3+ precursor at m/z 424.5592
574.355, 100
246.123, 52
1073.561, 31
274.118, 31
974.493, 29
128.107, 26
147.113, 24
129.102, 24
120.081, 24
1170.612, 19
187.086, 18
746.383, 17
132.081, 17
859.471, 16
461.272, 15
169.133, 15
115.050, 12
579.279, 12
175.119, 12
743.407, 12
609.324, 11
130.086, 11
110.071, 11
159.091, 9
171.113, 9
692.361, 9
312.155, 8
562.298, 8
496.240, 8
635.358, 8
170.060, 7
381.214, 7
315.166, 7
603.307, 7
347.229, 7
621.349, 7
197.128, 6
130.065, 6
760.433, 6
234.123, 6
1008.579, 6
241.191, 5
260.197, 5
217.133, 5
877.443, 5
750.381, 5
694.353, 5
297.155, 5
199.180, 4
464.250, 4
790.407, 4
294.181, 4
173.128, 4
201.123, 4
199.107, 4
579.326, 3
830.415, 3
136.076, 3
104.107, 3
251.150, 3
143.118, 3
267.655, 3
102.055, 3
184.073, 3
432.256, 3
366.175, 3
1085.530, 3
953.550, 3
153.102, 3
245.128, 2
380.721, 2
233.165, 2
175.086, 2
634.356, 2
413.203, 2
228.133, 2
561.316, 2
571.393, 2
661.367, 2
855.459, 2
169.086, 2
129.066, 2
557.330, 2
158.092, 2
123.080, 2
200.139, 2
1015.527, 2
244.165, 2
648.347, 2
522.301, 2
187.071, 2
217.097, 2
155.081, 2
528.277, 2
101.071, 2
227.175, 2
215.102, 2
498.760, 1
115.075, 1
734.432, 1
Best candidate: TPVDLHLDSFK (almost certain)
Modifications: none
Chemical formula: C58H90N14O18
Cleavages seen: 10 of 10
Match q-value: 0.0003
Precursor neutral mass: 1270.656 Da
Stretches of unproven order: none
Fragment assignments: 110.071 [immonium H]; 120.081 [immonium F]; 129.102 [y1-H2O]; 130.086 [y1-NH3]; 147.113 [y1]; 171.113 [a2]; 199.107 [b2]; 294.181 [y2]; 312.155 [int(PVD)]; 366.175 [int(DLH)]; 381.214 [y3]; 413.203 [b4]; 496.240 [y4]; 528.277 [y9-H2O 2+]; 562.298 [int(PVDLH)]; 609.324 [y5]; 746.383 [y6]; 859.471 [y7]; 974.493 [y8]; 1073.561 [y9]; 1170.612 [y10]

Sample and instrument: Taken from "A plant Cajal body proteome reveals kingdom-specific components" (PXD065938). Material from Nicotiana benthamiana was analysed. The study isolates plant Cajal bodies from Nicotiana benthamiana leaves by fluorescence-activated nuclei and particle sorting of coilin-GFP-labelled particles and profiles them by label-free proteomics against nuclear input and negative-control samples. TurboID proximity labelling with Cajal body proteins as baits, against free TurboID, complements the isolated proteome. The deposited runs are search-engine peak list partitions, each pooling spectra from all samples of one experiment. Recorded for this sample: material: leaf nuclear fractions and isolated Cajal bodies; extract: fluorescence-activated sorted nuclei and particles, crosslink reversed; method: label-free, Orbitrap Exploris 480, top20 HCD; pooled peak list. The proteins underwent trypsin digestion. Multiply charged fragments may be listed at their singly charged m/z, since the data were charge-deconvoluted.